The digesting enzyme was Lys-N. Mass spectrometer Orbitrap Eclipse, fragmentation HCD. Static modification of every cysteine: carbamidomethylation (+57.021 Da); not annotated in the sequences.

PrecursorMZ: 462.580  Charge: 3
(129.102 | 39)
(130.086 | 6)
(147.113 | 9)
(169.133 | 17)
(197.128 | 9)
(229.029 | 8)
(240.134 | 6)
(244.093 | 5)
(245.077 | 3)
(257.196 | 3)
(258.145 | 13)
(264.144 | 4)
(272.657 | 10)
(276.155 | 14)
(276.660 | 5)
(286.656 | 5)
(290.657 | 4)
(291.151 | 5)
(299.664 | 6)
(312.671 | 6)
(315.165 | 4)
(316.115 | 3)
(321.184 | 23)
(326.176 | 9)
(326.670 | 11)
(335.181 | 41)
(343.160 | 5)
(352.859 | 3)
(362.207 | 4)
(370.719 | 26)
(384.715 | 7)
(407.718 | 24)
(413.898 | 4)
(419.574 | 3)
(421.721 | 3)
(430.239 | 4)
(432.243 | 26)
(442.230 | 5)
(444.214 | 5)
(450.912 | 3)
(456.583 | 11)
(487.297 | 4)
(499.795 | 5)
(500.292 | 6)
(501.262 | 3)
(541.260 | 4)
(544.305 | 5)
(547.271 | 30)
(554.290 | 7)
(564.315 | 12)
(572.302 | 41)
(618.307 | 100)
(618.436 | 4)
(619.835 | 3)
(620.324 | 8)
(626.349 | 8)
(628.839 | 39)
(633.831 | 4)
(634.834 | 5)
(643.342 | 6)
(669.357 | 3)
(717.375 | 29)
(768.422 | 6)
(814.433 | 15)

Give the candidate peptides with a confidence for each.
KKDEAPVADGVEK
P(correct): 0.99
Alternatives: none

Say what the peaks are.
147.113: y1+; 276.155: y2+; 432.243: y4+; 547.271: y5+; 618.307: y6+; 717.375: y7+; 814.433: y8+; 407.718: y8++; 257.196: b2+; 129.102: b2++; 501.262: b4+; 572.302: b5+; 286.656: b5++; 669.357: b6+; 335.181: b6++; 768.422: b7+; 384.715: b7++; 130.086: y1-NH3+; 258.145: y2-H2O+; 554.290: b5-H2O+; 326.176: b6-H2O++; 326.670: b6-NH3++; 544.305: a5+; 169.133: internal PV-CO; 197.128: internal PV; 244.093: internal ADG; 245.077: internal DE; 316.115: internal DEA; 343.160: internal VADG